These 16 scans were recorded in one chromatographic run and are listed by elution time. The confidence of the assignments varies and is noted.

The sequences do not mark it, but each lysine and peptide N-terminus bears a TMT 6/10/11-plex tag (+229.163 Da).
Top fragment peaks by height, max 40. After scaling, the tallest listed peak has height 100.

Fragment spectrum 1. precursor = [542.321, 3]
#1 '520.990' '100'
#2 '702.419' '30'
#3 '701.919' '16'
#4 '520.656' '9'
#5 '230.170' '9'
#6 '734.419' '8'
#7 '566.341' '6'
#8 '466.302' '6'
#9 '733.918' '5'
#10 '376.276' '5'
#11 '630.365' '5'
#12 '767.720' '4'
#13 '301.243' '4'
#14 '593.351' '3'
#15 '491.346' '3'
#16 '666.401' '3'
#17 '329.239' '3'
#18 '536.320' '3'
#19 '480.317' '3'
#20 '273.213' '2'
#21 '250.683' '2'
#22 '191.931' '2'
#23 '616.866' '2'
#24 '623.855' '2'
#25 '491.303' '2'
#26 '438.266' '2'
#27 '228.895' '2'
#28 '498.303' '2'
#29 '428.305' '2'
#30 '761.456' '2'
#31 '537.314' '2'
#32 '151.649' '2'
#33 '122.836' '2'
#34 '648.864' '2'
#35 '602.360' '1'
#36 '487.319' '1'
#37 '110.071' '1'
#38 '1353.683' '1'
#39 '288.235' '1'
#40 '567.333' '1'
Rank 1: VVSDKM[+15.9949]DK
Chance of being right: 90%
Alternatives: nothing close
Chemical formula: C62[13C]12H128N13[15N]3O21S | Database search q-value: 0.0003 | Organism: Lacticaseibacillus rhamnosus
Labelled peaks: 230.17 = cleaved tag, 301.24 = a1, 329.24 = b1, 376.28 = y1, 428.31 = b2, 466.30 = y4-CH4SO^2, 491.30 = y2, 498.30 = y4^2, 520.99 = precursor-CH4SO^3, 536.32 = precursor-H2O^3, 616.87 = y7-CH4SO^2, 630.37 = b4, 648.86 = y7^2

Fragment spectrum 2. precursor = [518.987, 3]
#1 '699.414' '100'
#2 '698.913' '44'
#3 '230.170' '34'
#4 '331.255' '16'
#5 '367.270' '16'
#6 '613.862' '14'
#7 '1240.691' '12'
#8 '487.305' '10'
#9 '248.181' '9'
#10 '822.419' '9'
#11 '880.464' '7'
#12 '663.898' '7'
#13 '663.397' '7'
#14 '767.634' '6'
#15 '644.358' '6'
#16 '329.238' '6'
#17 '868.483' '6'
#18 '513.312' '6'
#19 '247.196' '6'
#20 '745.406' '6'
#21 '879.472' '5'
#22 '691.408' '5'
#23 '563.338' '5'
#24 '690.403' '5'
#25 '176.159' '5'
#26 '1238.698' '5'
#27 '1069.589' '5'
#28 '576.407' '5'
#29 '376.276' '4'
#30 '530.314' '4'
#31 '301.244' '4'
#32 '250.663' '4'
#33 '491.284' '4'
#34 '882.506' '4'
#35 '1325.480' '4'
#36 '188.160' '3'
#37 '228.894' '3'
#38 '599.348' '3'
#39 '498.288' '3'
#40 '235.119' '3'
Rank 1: VTYNDKK
Chance of being right: 99%
Alternatives: nothing close
Chemical formula: C62[13C]12H122N13[15N]3O19 | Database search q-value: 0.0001 | Organism: Lacticaseibacillus rhamnosus
Labelled peaks: 230.17 = cleaved tag, 301.24 = a1, 329.24 = b1, 367.27 = y2^2, 376.28 = y1, 513.31 = precursor-NH3^3, 563.34 = y5^2, 613.86 = y6^2, 822.42 = b5

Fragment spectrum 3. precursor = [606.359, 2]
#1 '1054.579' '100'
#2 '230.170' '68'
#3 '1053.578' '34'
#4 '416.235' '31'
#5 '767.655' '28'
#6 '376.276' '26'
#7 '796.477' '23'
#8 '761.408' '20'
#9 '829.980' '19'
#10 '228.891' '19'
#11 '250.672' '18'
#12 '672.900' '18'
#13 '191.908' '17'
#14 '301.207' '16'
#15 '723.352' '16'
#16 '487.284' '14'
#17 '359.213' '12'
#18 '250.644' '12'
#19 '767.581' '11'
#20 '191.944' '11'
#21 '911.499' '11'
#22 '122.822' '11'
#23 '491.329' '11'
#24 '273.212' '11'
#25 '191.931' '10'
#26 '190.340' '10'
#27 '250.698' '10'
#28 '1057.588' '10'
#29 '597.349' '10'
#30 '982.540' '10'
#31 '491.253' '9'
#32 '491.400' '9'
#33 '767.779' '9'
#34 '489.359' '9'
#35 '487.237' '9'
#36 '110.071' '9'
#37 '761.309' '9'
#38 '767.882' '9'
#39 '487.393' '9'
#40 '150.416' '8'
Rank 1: ADGSYIK
Chance of being right: 99%
Alternatives: nothing close
Chemical formula: C49[13C]8H92N10[15N]2O16 | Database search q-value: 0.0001 | Organism: Lacticaseibacillus rhamnosus
Labelled peaks: 230.17 = cleaved tag, 273.21 = a1, 301.21 = b1, 376.28 = y1, 416.24 = b2, 489.36 = y2, 597.35 = precursor-H2O^2, 723.35 = b5, 796.48 = y5, 911.50 = y6

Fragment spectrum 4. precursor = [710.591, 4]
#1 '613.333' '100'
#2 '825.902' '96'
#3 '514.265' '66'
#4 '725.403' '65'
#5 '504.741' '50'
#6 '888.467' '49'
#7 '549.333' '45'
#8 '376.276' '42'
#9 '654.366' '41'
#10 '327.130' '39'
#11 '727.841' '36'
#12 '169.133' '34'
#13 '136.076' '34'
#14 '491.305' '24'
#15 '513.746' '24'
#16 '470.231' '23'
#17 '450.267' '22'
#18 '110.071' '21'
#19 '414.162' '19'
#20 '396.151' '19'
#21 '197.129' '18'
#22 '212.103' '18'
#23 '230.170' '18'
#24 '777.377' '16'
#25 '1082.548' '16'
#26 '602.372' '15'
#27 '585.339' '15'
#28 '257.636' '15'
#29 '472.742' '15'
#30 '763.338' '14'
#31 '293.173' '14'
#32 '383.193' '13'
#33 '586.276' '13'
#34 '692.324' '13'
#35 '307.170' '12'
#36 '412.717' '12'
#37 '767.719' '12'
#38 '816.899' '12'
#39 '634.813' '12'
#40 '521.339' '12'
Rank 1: M[+15.9949]HVPNDSYPVADADGHYAYDK
Chance of being right: 99%
Alternatives: nothing close
Chemical formula: C120[13C]8H185N29[15N]2O40S | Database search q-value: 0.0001
Labelled peaks: 110.07 = imm H, 136.08 = imm Y, 169.13 = VP-CO internal, 197.13 = VP internal, 212.10 = PN internal, 230.17 = cleaved tag, 257.64 = b2^2, 307.17 = b3^2, 327.13 = PND internal, 376.28 = y1, 383.19 = PVAD internal, 412.72 = b5^2, 414.16 = PNDS internal, 450.27 = b2-CH4SO, 470.23 = b6^2, 491.31 = y2, 504.74 = b7-H2O^2, 513.75 = b7^2, 514.27 = b2, 549.33 = b3-CH4SO, 585.34 = a3, 586.28 = b8-H2O^2, 613.33 = b3, 634.81 = y9^2, 654.37 = y3, 692.32 = y10^2, 725.40 = y4, 727.84 = y11^2, 777.38 = y12^2, 816.90 = y13-H2O^2, 825.90 = y13^2, 888.47 = y5, 1082.55 = y7

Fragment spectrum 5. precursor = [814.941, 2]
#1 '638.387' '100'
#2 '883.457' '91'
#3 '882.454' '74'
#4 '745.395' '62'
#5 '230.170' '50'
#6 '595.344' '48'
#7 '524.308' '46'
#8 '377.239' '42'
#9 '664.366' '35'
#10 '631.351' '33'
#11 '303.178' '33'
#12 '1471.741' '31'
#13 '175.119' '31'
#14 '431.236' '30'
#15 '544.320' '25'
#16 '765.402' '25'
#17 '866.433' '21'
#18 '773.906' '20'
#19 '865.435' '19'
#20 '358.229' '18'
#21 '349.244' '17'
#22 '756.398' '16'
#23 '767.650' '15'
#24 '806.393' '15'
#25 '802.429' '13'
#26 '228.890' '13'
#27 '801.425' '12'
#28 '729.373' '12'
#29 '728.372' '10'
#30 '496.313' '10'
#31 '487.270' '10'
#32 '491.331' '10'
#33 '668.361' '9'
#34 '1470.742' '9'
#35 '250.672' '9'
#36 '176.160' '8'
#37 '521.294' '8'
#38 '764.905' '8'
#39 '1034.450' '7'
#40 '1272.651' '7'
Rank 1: QYFAENKGDV
Chance of being right: 90%
Alternatives: nothing close
Chemical formula: C68[13C]8H115N15[15N]2O22 | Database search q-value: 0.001
Labelled peaks: 230.17 = cleaved tag, 358.23 = b1, 521.29 = b2, 668.36 = b3, 756.40 = b9^2

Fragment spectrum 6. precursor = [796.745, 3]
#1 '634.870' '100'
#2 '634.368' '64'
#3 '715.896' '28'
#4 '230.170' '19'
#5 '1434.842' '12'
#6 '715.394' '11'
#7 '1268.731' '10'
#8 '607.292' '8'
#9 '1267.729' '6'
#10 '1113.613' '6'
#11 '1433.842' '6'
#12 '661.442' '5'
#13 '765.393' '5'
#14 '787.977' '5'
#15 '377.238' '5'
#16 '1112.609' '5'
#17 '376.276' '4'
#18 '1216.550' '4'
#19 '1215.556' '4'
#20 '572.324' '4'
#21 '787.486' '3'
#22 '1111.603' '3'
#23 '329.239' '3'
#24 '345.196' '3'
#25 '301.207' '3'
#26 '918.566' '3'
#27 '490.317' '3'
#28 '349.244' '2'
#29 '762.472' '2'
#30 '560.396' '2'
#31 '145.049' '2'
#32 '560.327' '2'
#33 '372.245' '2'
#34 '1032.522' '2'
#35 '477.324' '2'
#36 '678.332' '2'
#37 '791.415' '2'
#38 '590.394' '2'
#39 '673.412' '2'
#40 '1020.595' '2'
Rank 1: QLHPVDTSLM[+15.9949]GQVAGEAAYR
Chance of being right: 60%
Alternatives: something else (confidence 40%)
Labelled peaks: 230.17 = cleaved tag

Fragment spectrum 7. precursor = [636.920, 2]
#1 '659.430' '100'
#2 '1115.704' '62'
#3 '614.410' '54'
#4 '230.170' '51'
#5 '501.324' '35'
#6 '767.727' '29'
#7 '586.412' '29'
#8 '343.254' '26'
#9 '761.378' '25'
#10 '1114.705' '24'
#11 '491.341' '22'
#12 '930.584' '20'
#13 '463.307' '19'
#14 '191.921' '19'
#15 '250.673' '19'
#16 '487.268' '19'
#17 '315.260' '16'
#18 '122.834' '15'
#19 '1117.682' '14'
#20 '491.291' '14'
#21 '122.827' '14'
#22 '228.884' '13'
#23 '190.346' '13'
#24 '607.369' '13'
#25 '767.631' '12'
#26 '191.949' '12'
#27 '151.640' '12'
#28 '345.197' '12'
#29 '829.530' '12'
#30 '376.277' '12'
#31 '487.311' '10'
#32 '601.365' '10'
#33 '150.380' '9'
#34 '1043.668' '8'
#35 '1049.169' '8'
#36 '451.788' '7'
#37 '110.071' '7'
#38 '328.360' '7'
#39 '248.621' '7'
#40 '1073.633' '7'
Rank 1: LTGIPVSK
Chance of being right: 99%
Alternatives: nothing close
Chemical formula: C53[13C]8H107N11[15N]2O15 | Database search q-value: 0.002
Labelled peaks: 230.17 = cleaved tag, 315.26 = a1, 343.25 = b1, 376.28 = y1, 463.31 = y2, 501.32 = b3, 586.41 = a4, 614.41 = b4, 659.43 = y4, 829.53 = y6, 930.58 = y7

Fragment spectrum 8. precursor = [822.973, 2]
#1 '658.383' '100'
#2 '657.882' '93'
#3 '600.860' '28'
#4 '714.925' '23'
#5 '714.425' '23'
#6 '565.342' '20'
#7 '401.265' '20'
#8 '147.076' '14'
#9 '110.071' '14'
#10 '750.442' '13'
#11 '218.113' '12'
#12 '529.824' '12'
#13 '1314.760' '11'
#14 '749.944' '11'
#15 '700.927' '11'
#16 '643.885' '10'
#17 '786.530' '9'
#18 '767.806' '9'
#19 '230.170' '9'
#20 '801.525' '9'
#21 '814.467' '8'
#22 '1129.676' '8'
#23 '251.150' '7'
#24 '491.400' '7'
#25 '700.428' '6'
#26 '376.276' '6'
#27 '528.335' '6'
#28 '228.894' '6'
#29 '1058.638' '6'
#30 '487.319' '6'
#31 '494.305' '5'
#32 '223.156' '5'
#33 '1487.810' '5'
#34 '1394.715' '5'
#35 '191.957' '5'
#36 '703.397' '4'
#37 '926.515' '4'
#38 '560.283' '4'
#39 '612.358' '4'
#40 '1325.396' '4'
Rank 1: VKDWAAANIAQ
Chance of being right: 90%
Alternatives: nothing close
Chemical formula: C69[13C]8H123N17[15N]2O20 | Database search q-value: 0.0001
Labelled peaks: 147.08 = y1, 218.11 = y2, 230.17 = cleaved tag, 529.82 = b5^2, 565.34 = b6^2, 600.86 = b7^2, 657.88 = b8^2, 658.38 = b8^2 13C, 714.43 = b9^2, 714.93 = b9^2 13C, 749.94 = b10^2, 750.44 = b10^2 13C, 801.53 = b3, 814.47 = precursor-NH3^2, 1058.64 = b5, 1129.68 = b6, 1314.76 = b8

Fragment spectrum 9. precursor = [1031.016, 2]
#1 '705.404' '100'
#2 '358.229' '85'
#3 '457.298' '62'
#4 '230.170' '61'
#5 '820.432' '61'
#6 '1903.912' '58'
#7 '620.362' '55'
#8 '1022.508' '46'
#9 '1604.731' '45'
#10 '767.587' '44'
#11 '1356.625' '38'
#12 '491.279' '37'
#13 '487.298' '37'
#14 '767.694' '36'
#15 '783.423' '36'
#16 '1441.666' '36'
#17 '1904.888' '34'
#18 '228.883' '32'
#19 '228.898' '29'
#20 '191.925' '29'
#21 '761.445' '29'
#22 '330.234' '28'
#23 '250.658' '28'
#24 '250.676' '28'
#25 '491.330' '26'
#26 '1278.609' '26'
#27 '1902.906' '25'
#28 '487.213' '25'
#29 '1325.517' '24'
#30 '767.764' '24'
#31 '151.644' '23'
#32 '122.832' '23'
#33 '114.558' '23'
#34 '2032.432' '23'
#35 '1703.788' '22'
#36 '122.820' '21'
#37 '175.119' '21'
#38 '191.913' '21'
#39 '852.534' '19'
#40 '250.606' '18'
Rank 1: QVYYGNTADDAAAIGFR
Chance of being right: 90%
Alternatives: nothing close
Chemical formula: C89[13C]4H138N23[15N]O29 | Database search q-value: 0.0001
Labelled peaks: 175.12 = y1, 230.17 = cleaved tag, 330.23 = a1, 358.23 = b1, 457.30 = b2, 620.36 = b3, 705.40 = y7, 783.42 = b4, 820.43 = y8, 1022.51 = precursor-NH3^2, 1278.61 = y13, 1356.63 = b10, 1441.67 = y14, 1604.73 = y15, 1703.79 = y16

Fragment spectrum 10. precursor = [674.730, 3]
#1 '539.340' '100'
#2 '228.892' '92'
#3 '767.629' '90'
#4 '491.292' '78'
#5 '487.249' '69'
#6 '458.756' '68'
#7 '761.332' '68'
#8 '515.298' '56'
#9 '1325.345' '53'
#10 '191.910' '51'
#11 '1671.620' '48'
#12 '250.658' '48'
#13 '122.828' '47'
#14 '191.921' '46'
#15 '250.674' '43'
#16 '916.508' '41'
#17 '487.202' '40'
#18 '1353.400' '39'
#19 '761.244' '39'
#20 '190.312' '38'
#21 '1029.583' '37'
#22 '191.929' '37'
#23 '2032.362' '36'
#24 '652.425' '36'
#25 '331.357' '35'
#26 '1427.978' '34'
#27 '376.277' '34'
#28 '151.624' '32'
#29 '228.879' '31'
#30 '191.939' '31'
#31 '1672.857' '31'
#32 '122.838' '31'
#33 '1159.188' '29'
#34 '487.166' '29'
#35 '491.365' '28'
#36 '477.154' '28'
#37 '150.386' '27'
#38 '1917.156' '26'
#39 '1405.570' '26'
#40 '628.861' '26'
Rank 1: RDASASVILNNLYK
Chance of being right: 90%
Alternatives: nothing close
Chemical formula: C84[13C]8H154N22[15N]2O26 | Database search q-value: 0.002 | Organism: Lacticaseibacillus rhamnosus
Labelled peaks: 376.28 = y1, 458.76 = b7^2, 515.30 = b8^2, 539.34 = y2, 628.86 = b10^2, 652.43 = y3, 916.51 = b7, 1029.58 = b8

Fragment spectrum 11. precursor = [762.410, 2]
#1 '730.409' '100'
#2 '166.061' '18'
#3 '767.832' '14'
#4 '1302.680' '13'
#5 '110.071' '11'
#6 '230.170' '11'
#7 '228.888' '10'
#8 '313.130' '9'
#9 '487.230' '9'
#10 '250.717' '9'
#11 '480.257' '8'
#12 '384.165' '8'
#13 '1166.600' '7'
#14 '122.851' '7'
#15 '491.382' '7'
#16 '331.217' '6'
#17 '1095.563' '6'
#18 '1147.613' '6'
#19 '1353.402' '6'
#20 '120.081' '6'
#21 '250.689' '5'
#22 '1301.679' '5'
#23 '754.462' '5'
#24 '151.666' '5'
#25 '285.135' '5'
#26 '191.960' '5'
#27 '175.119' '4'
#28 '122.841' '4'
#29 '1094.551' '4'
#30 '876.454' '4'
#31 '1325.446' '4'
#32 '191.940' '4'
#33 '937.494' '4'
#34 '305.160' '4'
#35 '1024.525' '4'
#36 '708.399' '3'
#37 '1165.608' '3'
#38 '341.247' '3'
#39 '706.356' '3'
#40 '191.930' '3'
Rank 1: M[+15.9949]GTLGIPEFGTR
Chance of being right: 90%
Alternatives: nothing close
Chemical formula: C64[13C]4H111N16[15N]O20S | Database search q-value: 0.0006 | Organism: Lacticaseibacillus rhamnosus
Labelled peaks: 120.08 = imm F, 175.12 = y1, 230.17 = cleaved tag, 480.26 = y4, 706.36 = y6, 730.41 = precursor-CH4SO^2, 754.46 = b6-CH4SO, 876.45 = y8, 1147.61 = y11

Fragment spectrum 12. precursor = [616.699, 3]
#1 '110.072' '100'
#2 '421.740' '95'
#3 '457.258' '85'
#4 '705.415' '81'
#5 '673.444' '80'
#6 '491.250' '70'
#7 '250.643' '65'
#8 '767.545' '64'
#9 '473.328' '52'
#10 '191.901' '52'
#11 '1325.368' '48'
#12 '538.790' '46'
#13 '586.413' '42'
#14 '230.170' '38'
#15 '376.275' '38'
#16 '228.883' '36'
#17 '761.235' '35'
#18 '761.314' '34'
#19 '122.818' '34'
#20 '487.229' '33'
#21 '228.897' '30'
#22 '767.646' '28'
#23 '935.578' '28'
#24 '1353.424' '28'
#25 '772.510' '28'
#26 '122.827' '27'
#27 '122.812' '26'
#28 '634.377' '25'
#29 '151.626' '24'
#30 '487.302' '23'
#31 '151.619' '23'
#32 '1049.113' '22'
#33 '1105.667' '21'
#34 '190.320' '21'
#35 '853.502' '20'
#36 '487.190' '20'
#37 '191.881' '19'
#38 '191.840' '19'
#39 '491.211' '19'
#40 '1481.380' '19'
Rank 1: GISFAHAYVSPLK
Chance of being right: 99%
Alternatives: nothing close
Chemical formula: C82[13C]8H140N18[15N]2O21 | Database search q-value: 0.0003 | Organism: Lacticaseibacillus rhamnosus
Labelled peaks: 110.07 = imm H, 230.17 = cleaved tag, 376.28 = y1, 421.74 = b6^2, 457.26 = b7^2, 538.79 = b8^2, 586.41 = y3, 634.38 = b4, 673.44 = y4, 705.42 = b5, 772.51 = y5, 935.58 = y6

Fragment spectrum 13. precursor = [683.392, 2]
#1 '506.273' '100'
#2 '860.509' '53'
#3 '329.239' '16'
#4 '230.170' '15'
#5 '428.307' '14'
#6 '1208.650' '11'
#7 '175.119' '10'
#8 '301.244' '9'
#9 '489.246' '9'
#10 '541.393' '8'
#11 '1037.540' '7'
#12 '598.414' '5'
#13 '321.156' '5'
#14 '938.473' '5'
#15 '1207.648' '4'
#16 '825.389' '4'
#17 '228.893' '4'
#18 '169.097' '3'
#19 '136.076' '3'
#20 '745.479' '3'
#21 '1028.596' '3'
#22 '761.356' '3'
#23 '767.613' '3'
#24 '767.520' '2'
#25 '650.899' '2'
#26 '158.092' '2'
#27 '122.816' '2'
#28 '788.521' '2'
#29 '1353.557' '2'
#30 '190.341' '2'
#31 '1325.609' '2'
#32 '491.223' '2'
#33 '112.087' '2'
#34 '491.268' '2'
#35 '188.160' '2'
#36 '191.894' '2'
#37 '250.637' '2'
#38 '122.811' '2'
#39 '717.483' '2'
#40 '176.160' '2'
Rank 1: VVLGFDPAYR
Chance of being right: 99%
Alternatives: nothing close
Chemical formula: C62[13C]4H101N14[15N]O16 | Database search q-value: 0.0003
Labelled peaks: 112.09 = imm R-NH3, 136.08 = imm Y, 158.09 = y1-NH3, 169.10 = PA internal, 175.12 = y1, 230.17 = cleaved tag, 301.24 = a1, 321.16 = y2-NH3, 329.24 = b1, 428.31 = b2, 489.25 = y4-NH3, 506.27 = y4, 541.39 = b3, 598.41 = b4, 717.48 = a5, 745.48 = b5, 825.39 = y7, 860.51 = b6, 938.47 = y8, 1028.60 = b8, 1037.54 = y9

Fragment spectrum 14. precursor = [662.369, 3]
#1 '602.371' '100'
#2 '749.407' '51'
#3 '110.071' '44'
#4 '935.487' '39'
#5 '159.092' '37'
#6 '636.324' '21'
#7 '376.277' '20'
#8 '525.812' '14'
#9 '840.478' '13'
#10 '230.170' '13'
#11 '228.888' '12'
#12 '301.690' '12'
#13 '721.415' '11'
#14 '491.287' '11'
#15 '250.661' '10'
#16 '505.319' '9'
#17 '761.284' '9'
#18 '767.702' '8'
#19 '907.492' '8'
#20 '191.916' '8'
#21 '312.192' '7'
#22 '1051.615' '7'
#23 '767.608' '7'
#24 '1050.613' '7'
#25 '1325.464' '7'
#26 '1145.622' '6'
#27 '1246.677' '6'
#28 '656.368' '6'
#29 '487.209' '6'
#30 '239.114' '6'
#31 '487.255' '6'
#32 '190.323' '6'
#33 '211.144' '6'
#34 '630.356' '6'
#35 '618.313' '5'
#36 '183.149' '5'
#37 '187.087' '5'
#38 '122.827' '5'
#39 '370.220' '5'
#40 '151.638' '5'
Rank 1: SMSTLWPLTHPEK
Chance of being right: 99%
Alternatives: nothing close
Chemical formula: C85[13C]8H147N19[15N]2O24S | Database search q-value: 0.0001 | Organism: Lacticaseibacillus rhamnosus
Labelled peaks: 110.07 = imm H, 159.09 = imm W, 183.15 = PL-CO internal, 211.14 = PL internal, 230.17 = cleaved tag, 239.11 = TH internal, 301.69 = y3^2, 312.19 = PLT internal, 370.22 = y4^2, 376.28 = y1, 505.32 = y2, 525.81 = y7^2, 602.37 = y3, 618.31 = b4-H2O, 636.32 = b4, 656.37 = precursor-H2O^3, 721.42 = y4-H2O, 749.41 = b5, 840.48 = y5, 907.49 = a6, 935.49 = b6, 1050.61 = y7, 1051.62 = y7 13C, 1145.62 = b8, 1246.68 = b9

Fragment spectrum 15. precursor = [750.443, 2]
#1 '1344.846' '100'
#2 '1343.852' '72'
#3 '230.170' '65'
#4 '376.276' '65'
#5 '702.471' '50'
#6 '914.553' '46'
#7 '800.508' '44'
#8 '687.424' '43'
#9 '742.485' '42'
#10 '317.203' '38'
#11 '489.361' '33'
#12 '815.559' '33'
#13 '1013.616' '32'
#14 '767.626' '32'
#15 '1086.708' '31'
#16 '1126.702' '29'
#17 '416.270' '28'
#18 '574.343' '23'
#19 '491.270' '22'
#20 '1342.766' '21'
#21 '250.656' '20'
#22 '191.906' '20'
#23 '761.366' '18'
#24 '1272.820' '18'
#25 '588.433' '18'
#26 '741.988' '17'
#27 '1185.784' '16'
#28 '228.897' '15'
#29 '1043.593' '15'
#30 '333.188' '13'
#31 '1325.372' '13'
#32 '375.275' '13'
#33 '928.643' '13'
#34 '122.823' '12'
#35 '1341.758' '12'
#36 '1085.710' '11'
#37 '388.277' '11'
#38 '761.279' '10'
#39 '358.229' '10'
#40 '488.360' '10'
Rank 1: QVLQLLQDASR
Chance of being right: 90%
Alternatives: nothing close
Chemical formula: C62[13C]4H115N18[15N]O20 | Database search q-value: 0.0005
Labelled peaks: 230.17 = cleaved tag, 333.19 = y3, 358.23 = b1, 1043.59 = y9

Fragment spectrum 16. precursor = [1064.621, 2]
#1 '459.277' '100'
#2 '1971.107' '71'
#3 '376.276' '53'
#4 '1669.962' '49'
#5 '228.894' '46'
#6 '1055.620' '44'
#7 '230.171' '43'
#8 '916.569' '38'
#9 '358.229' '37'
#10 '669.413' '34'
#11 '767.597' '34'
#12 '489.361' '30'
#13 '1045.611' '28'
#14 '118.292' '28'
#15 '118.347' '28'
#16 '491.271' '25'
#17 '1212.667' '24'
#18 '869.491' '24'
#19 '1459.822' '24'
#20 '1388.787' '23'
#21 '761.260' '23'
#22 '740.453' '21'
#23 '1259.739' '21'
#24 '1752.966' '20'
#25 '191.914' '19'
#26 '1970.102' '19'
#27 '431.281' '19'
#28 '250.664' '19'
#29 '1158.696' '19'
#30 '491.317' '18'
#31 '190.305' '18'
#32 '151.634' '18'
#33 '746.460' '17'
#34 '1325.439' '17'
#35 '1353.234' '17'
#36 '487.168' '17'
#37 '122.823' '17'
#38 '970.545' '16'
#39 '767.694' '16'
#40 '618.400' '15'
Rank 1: GATPLAETLEGLQELK
Chance of being right: 99%
Alternatives: nothing close
Chemical formula: C89[13C]8H164N20[15N]2O30 | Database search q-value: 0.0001
Labelled peaks: 230.17 = cleaved tag, 358.23 = b2, 376.28 = y1, 431.28 = a3, 459.28 = b3, 489.36 = y2, 618.40 = y3, 669.41 = b5, 740.45 = b6, 746.46 = y4, 869.49 = b7, 916.57 = y6, 970.55 = b8, 1045.61 = y7, 1055.62 = precursor-H2O^2, 1158.70 = y8, 1212.67 = b10, 1259.74 = y9, 1388.79 = y10, 1459.82 = y11, 1669.96 = y13, 1752.97 = b15

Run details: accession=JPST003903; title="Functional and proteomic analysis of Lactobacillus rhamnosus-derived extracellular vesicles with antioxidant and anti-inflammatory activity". The sample was taken from Lacticaseibacillus rhamnosus. The sample: strain: BS-Pro-8 (KCTC 15876BP); material: bacterial vesicles (extracellular vesicles and cell-derived vesicles, pooled); method: TMT 6-plex, nano-LC C18, Orbitrap Exploris 480; tmt channels: extracellular vesicles and cell-derived vesicles. Protease used: trypsin. Method used for fragmentation: HCD.